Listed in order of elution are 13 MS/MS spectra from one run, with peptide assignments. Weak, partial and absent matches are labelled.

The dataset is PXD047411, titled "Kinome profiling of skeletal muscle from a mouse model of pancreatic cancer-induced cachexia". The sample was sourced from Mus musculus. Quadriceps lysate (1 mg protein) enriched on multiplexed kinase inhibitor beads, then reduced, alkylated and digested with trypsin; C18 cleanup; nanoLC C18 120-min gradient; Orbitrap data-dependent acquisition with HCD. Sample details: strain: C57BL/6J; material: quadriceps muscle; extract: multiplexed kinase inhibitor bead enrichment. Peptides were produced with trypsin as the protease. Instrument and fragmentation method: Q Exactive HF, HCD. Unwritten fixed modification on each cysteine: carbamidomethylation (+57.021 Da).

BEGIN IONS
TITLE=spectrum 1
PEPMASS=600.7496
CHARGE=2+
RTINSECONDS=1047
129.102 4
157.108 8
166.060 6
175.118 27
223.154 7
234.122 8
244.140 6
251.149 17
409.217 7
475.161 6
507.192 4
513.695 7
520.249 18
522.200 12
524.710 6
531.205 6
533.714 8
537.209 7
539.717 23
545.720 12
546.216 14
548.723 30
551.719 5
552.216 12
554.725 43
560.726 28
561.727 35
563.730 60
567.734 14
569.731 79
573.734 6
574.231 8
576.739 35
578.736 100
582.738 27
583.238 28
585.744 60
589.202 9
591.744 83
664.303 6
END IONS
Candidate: not identified
Observed mass: 1199.485 Da

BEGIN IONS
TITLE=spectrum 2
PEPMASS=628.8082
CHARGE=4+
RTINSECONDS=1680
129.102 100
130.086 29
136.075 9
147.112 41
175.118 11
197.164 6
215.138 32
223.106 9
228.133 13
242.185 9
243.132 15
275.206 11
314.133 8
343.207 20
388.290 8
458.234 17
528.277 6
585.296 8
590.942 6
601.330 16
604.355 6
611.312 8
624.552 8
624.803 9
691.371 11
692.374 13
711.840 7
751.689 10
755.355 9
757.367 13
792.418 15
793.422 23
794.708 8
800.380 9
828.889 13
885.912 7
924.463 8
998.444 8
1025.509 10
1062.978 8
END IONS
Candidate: GMNVARLNFSHGTHEYHAETIK
Confidence: highly likely, 90%
PTMs: none; Calculated monoisotopic mass: 2511.2077 Da; Error: -1.6 ppm; Observed mass: 2511.204 Da; Order not fixed by the main ion series: G1-L7, H11-I21
Peaks accounted for:
147.112,y1
711.840,y12++
755.355,y13++
828.889,y14++
885.912,y15++
590.942,y15+++
129.102,y1-H2O
130.086,y1-NH3
242.185,y2-H2O
611.312,b6-H2O
624.552,p-NH3++++
136.075,Y immonium
624.803,p-NH3++++ iso1

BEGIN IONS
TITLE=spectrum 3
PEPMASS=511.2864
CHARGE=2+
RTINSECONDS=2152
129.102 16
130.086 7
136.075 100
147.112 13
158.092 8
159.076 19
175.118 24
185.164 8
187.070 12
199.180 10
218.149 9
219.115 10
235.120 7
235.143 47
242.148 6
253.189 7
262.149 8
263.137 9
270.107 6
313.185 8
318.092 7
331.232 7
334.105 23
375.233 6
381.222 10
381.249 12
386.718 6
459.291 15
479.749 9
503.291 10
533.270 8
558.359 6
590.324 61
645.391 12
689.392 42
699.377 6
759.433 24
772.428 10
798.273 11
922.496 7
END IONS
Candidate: VYNSVGALAK
Confidence: almost certain, 99%
PTMs: none; Calculated monoisotopic mass: 1020.5604 Da; Error: -2.1 ppm; Observed mass: 1020.558 Da; Order not fixed by the main ion series: G6-A7
Peaks accounted for:
147.112,y1
218.149,y2
331.232,y3
459.291,y5
558.359,y6
645.391,y7
759.433,y8
922.496,y9
263.137,b2
129.102,y1-H2O
130.086,y1-NH3
235.143,a2
242.148,GAL internal
313.185,GALA internal
136.075,Y immonium

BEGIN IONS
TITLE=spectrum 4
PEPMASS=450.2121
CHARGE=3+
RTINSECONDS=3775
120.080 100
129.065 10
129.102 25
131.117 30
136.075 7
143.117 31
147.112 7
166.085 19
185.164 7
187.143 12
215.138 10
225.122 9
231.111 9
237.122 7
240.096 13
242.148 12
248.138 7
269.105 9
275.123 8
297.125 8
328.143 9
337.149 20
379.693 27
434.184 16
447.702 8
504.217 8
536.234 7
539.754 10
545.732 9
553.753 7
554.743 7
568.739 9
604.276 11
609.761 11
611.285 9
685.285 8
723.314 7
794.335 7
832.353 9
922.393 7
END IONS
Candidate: LQQFFNHHMF
Confidence: almost certain, 99%
PTMs: none; Calculated monoisotopic mass: 1347.6183 Da; Error: -2.8 ppm; Observed mass: 1347.614 Da; Order not fixed by the main ion series: L1-Q2, Q3-F4, N6-H7
Peaks accounted for:
166.085,y1
297.125,y2
434.184,y3
685.285,y5
832.353,y6
242.148,b2
545.732,y8-NH3++
609.761,y9-NH3++
225.122,b2-NH3
536.234,FNHH internal
120.080,F immonium

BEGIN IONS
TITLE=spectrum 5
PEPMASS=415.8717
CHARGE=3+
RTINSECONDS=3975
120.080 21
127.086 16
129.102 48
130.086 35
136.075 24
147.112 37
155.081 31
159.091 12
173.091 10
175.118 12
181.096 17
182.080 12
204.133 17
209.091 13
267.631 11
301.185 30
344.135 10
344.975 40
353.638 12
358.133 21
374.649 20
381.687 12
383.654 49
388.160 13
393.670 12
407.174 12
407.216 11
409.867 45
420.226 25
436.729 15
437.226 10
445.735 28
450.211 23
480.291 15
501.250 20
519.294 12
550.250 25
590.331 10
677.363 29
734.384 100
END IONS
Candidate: EPEPLEVLPGK, carrying a calcium ion in place of two protons (+37.947 Da) at an undetermined site
Confidence: less likely, 35%
Observed mass: 1244.593 Da
Peaks accounted for:
147.112,y1
204.133,y2
301.185,y3
445.735,y8++
129.102,y1-H2O
130.086,y1-NH3
436.729,y8-H2O++
437.226,y8-NH3++
501.250,y9-H2O++
209.091,b2-H2O
409.867,p-H2O+++

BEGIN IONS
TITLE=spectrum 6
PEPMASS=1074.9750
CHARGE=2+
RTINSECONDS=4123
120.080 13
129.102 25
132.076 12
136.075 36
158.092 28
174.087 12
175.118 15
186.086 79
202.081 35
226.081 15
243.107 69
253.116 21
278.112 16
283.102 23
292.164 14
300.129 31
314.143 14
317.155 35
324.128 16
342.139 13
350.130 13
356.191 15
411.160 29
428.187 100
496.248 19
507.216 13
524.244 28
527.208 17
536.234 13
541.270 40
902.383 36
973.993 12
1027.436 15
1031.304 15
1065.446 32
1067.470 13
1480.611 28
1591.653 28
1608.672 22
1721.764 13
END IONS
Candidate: NANQIQSDNVYKDEYNSF
Confidence: highly likely, 90%
PTMs: none; Calculated monoisotopic mass: 2147.9396 Da; Error: -1.9 ppm; Observed mass: 2147.935 Da; Order not fixed by the main ion series: N1-A2, S7-V10, K12-N16, S17-F18
Peaks accounted for:
253.116,y2
902.383,y7
1065.446,y8
1480.611,y12
1608.672,y13
1721.764,y14
186.086,b2
300.129,b3
428.187,b4
541.270,b5
350.130,y3-NH3
1591.653,y13-NH3
283.102,b3-NH3
411.160,b4-NH3
524.244,b5-NH3
1067.470,b10-NH3
158.092,a2
174.087,NS-CO internal
202.081,NS internal
243.107,NQ internal
278.112,YN internal
292.164,YK internal
314.143,ANQ internal
356.191,NQI internal
536.234,YKDE internal
120.080,F immonium
136.075,Y immonium

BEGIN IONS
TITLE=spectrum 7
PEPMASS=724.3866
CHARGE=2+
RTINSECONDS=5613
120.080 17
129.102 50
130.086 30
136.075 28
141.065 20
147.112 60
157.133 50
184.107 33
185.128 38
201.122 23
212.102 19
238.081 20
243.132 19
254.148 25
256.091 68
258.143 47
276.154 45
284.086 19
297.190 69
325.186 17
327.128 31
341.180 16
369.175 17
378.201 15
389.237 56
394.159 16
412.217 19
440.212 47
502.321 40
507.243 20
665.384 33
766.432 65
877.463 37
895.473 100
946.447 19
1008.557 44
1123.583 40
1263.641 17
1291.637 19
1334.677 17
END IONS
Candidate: LAS(-h2o)ADIETYLLEK
Confidence: more likely than not, 80%
Next best: LASAD(-h2o)IETYLLEK [less likely, 5%]
Observed mass: 1446.759 Da
Peaks accounted for, taking the likeliest candidate:
147.112,y1
276.154,y2
389.237,y3
502.321,y4
665.384,y5
766.432,y6
895.473,y7
1008.557,y8
1123.583,y9
1263.641,y11
1334.677,y12
185.128,b2
254.148,b3
325.186,b4
440.212,b5
946.447,b9
129.102,y1-H2O
130.086,y1-NH3
258.143,y2-H2O
877.463,y7-H2O
157.133,a2
297.190,a4
412.217,a5
141.065,AS(-h2o) internal
212.102,AS(-h2o)A internal
238.081,S(-h2o)AD-H2O internal
243.132,IE internal
256.091,S(-h2o)AD internal
327.128,AS(-h2o)AD internal
369.175,S(-h2o)ADI internal
378.201,TYL internal
394.159,ETY internal
507.243,IETY internal
136.075,Y immonium

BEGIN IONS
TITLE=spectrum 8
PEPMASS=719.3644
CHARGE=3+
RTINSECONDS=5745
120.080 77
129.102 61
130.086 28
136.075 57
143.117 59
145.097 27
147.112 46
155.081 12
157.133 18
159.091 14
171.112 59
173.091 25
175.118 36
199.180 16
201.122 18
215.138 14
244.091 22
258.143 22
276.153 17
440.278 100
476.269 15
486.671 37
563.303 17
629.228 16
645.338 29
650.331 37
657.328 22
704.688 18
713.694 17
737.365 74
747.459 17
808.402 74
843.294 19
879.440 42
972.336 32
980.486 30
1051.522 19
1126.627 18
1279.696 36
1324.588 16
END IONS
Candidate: VAIQLNDTHPSLAIPELMR + a calcium ion in place of two protons (+37.947 Da) (site open)
Confidence: about even, 40%
Observed mass: 2155.071 Da
Peaks accounted for:
175.118,y1
645.338,y5
1126.627,y10
171.112,b2
143.117,a2
713.694,p-NH3+++

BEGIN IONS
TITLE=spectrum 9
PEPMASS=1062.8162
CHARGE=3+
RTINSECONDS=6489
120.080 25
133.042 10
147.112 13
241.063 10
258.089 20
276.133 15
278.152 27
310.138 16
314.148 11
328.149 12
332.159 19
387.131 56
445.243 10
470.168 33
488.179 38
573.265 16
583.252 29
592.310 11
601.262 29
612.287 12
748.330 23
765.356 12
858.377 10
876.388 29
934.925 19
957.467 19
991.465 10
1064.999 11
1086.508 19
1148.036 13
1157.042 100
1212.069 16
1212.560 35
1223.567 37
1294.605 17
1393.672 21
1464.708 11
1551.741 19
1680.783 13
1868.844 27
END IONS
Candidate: CPETLFQP(ox)S(-h2o)FIGMESAGIHETTYNSIMK
Confidence: highly likely, 90%
PTMs: oxidation on P8 and dehydration on S9; Calculated monoisotopic mass: 3185.4508 Da; Error: -7.5 ppm; Observed mass: 3185.427 Da; Order not fixed by the main ion series: C1-P2, P8-S9, G12-M13, G17-I18, T21-Y23, N24-I26
Peaks accounted for:
147.112,y1
278.152,y2
592.310,y5
957.467,y8
1086.508,y9
1223.567,y10
612.287,y10++
1393.672,y12
1464.708,y13
1551.741,y14
1680.783,y15
1868.844,y17
934.925,y17++
991.465,y18++
1064.999,y19++
258.089,b2
387.131,b3
488.179,b4
601.262,b5
748.330,b6
876.388,b7
470.168,b4-H2O
583.252,b5-H2O
858.377,b7-H2O
133.042,a1
573.265,a5
276.133,FQ internal
310.138,PET-H2O internal
328.149,PET internal
120.080,F immonium

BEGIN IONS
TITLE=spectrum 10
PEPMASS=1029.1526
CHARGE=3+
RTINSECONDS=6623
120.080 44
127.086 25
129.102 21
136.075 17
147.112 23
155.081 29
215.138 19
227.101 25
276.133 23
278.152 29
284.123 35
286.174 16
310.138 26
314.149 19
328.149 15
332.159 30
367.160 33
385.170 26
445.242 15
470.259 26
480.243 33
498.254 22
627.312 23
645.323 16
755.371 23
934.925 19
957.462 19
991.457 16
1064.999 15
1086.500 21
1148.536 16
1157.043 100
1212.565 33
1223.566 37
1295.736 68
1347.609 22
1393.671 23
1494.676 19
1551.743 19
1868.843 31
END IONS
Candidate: PSFIGMESAGIHETTYNSIMKCDIDIR
Confidence: about even, 50%
Observed mass: 3084.436 Da
Peaks accounted for:
1494.676,y26++
332.159,b3
445.242,b4
755.371,y12-H2O++
314.149,b3-H2O
120.080,F immonium
136.075,Y immonium

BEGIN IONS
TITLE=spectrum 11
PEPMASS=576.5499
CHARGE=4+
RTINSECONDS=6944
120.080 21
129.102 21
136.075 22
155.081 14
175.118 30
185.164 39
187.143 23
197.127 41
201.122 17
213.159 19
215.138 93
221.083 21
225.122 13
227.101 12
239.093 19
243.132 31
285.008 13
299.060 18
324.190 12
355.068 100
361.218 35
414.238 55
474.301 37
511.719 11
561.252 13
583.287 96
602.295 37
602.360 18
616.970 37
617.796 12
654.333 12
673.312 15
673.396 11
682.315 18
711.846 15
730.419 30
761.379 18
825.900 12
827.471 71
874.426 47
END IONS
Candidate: ELVITPEVDLSEIPGAQISVR, carrying a calcium ion in place of two protons (+37.947 Da) at an undetermined site
Confidence: highly likely, 90%
Observed mass: 2302.170 Da
Peaks accounted for:
175.118,y1
361.218,y3
474.301,y4
602.360,y5
673.396,y6
730.419,y7
827.471,y8
414.238,y8++
654.333,y12++
711.846,y13++
761.379,y14++
825.900,y15++
874.426,y16++
243.132,b2
225.122,b2-H2O
324.190,b3-H2O
215.138,a2
155.081,PG internal
185.164,LV-CO internal
201.122,LS internal
213.159,LV internal
227.101,PE internal

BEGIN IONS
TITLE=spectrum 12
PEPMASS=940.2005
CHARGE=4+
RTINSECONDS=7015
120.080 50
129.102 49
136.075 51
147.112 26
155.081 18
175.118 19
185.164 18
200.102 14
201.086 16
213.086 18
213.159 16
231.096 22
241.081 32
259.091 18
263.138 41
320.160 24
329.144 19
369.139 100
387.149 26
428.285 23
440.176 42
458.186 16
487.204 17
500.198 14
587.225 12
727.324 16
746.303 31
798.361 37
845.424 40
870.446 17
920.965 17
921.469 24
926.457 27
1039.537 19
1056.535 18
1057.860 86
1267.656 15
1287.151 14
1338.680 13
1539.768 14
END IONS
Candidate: EEQAEPDGTEVADKAAYLQGLNSADLLKALCYPR plus a sodium ion in place of a proton (+21.982 Da), site not determined
Confidence: about even, 40%
Observed mass: 3756.773 Da
Peaks accounted for:
175.118,y1
920.965,y16++
1287.151,y23++
1057.860,y29+++
259.091,b2
387.149,b3
458.186,b4
587.225,b5
241.081,b2-H2O
369.139,b3-H2O
440.176,b4-H2O
231.096,a2
200.102,QA internal
201.086,AE internal
213.086,PD internal
329.144,EQA internal
500.198,PDGTE internal
136.075,Y immonium
921.469,y16++ iso1

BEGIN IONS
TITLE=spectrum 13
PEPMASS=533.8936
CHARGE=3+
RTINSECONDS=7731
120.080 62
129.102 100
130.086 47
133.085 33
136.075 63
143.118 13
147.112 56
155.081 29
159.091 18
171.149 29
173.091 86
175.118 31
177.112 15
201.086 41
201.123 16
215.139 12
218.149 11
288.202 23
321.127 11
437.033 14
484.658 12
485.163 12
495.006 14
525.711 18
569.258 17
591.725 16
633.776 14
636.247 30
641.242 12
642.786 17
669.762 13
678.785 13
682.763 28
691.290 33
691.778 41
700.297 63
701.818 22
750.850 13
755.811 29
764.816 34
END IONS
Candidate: AEDEEEINAELTAK plus a calcium ion in place of two protons (+37.947 Da), site not determined
Confidence: about even, 40%
Observed mass: 1598.659 Da
Peaks accounted for:
147.112,y1
218.149,y2
642.786,y11++
700.297,y12++
764.816,y13++
201.086,b2
129.102,y1-H2O
130.086,y1-NH3
201.123,y2-NH3
569.258,y10-H2O++
633.776,y11-H2O++
691.290,y12-H2O++
691.778,y12-NH3++
755.811,y13-H2O++
173.091,a2
215.139,LT internal